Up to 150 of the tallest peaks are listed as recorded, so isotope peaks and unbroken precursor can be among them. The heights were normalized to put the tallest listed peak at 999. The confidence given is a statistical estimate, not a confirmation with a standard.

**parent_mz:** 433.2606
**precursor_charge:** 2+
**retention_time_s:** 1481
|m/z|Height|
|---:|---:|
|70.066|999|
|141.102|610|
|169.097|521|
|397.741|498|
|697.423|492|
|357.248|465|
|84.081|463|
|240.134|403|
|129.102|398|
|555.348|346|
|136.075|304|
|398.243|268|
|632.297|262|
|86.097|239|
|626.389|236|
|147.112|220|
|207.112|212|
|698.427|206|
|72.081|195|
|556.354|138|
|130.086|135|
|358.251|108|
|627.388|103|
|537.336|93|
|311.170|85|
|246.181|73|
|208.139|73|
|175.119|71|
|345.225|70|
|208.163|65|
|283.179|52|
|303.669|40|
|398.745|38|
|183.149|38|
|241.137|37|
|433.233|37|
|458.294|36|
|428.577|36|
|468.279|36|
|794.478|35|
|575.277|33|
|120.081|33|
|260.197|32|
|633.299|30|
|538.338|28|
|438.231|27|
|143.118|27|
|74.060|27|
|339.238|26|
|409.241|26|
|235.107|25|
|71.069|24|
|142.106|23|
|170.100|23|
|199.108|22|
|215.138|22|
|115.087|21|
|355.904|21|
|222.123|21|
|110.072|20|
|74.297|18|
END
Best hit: APAAPTPLK (99%)
PTMs: none
Chemical formula: C40H68N10O11
Calculated mass: 864.5069 Da
Precursor mass error: -0.3 ppm
Explained intensity: 80%
Backbone bonds with an ion: 8 of 8
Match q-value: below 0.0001
Order taken from the database: none
Peak assignments: {"147.11": "y1", "260.20": "y2", "357.25": "y3", "458.29": "y4", "555.35": "y5", "626.39": "y6", "697.42": "y7", "794.48": "y8", "397.74": "y8++", "169.10": "b2", "240.13": "b3", "311.17": "b4", "129.10": "y1-H2O", "130.09": "y1-NH3", "339.24": "y3-H2O", "537.34": "y5-H2O", "222.12": "b3-H2O", "141.10": "a2", "199.11": "PT internal", "409.24": "PTPL internal", "438.23": "PAAPT internal", "70.07": "imm(P)", "74.06": "imm(T)", "84.08": "imm(K-NH3)", "86.10": "imm(L/I)", "71.07": "imm(P) isotope", "142.11": "a2 isotope", "170.10": "b2 isotope", "241.14": "b3 isotope", "358.25": "y3 isotope", "398.24": "y8++ isotope", "398.75": "y8++ 2nd isotope", "538.34": "y5-H2O isotope", "556.35": "y5 isotope", "627.39": "y6 isotope", "698.43": "y7 isotope"}

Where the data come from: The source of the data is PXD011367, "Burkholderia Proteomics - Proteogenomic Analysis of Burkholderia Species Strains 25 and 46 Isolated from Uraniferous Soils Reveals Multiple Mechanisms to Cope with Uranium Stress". The sample analysed here came from Burkholderia sp. H5.7(2011). Two Burkholderia strains isolated from uranium-contaminated soil were grown in microcosms with or without uranyl nitrate to study how they cope with uranium stress. Cell proteomes from treated and untreated cultures at day 1, the time of maximum uranium depletion, were compared by label-free shotgun proteomics alongside genome sequencing. Cell pellets lysed in SDS buffer with freeze-thaw and bead beating; SDS-PAGE lanes cut into four sections, in-gel trypsin digestion; nanoLC C18 60 min gradient, Q Exactive HF data-dependent MS/MS; three technical replicates. Sample details: strain: SRS-46; genome: SAMN08567954; material: cells; treatment: untreated (no uranium); dose: 0 µM uranium; time: 1 day; medium: 4 M medium with 0.04% yeast extract. Proteins were digested with trypsin.